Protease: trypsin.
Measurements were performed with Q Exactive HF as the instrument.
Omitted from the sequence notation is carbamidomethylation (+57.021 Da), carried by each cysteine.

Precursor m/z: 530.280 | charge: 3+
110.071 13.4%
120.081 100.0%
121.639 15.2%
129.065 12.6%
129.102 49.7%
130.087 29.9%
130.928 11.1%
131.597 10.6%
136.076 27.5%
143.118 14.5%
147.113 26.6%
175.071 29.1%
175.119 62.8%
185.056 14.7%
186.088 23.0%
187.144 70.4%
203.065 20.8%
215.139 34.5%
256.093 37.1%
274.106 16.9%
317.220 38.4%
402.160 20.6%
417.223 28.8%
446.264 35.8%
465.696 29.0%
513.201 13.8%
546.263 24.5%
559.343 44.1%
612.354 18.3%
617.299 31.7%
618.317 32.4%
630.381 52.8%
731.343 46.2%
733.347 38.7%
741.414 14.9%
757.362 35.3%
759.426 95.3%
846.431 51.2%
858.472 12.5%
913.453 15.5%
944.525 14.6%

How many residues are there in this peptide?
The peptide is 13 residues long.

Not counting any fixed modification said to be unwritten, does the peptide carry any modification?
No, none.

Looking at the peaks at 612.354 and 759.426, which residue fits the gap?
The gap equals 147.072 and corresponds to phenylalanine (F), which has a residue mass of 147.068.

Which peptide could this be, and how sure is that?
KPWLSFVNAENQR (0.99)

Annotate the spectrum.
imm F = 120.081 | b6 = 759.426 | y1 = 175.119 | y6 = 731.343 | y5 = 617.299 | y3 = 417.223 | y4 = 546.263 | b5 = 612.354 | b6-H2O = 741.414 | b7 = 858.472
Probably mixed in: DSAQQDGQEALEGLK (3+, m/z 530.25): y1 = 147.113 | b2 = 203.065 | b3 = 274.106 | y3 = 317.220 | b4 = 402.160 | y4 = 446.264 | y5 = 559.343 | y6 = 630.381